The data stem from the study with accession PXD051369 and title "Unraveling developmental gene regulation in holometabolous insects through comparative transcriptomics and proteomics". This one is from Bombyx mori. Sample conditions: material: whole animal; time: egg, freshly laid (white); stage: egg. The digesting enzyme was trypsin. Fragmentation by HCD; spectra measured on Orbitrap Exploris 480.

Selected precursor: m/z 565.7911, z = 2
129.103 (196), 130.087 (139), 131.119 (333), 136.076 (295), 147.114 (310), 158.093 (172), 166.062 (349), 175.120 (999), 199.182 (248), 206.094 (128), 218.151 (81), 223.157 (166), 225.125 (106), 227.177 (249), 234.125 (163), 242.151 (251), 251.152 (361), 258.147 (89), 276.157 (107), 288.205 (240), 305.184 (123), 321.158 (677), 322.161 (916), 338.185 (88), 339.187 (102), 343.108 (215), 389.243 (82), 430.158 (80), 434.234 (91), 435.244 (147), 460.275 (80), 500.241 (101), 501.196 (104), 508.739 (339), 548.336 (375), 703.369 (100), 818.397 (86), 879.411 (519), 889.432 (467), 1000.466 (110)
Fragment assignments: 147.114 = y1 +K; 276.157 = y2 +E; 389.243 = y3 +I; 460.275 = y4 +A; 703.369 = y6 +NE; 818.397 = y7 +D; 889.432 = y8 +A; 242.151 = b2 +IQ; 129.103 = y1-H2O; 130.087 = y1-NH3; 258.147 = y2-H2O; 1000.466 = y9-NH3; 500.241 = y9-H2O²⁺; 225.125 = b2-NH3; 430.158 = internal ADNE
Suggested sequence: IQADNEAIEK
Chance of being right: 0.99
Matched intensity: 24%
Source protein: PX domain-containing protein (A0A8R2DNT8)
Species: Bombyx mori